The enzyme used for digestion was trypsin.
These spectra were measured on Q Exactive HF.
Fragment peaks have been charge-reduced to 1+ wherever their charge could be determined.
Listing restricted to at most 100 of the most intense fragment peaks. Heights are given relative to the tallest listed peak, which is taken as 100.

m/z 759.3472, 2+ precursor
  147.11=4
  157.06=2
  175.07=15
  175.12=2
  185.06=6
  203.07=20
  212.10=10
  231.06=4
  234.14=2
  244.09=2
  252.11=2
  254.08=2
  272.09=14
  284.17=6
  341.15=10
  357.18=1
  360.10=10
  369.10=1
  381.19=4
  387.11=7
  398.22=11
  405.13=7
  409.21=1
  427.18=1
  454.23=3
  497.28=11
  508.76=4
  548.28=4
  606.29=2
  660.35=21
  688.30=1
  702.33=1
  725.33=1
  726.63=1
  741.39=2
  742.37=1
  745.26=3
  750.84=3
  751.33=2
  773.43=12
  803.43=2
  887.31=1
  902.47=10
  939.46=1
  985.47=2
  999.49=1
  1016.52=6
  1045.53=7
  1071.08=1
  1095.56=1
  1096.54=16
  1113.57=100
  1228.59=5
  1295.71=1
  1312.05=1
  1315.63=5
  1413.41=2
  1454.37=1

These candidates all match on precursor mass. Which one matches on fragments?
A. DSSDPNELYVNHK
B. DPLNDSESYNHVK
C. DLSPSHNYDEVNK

Answer: A
b and y ions matched in the spectrum: 15 for A, 3 for B and 2 for C.

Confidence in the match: 99%
Fragment assignments: 147.11 y1, 284.17 y2, 398.22 y3, 497.28 y4, 660.35 y5, 773.43 y6, 902.47 y7, 1016.52 y8, 508.76 y8++, 1113.57 y9, 1228.59 y10, 1315.63 y11, 203.07 b2, 405.13 b4, 745.26 b7, 381.19 y3-NH3, 999.49 y8-NH3, 1095.56 y9-H2O, 1096.54 y9-NH3, 548.28 y9-H2O++, 606.29 y10-NH3++, 185.06 b2-H2O, 272.09 b3-H2O, 387.11 b4-H2O, 175.07 a2, 750.84 precursor-NH3++, 212.10 PN internal, 244.09 NE internal, 252.11 NH internal, 341.15 PNE internal, 357.18 NEL internal, 454.23 PNEL internal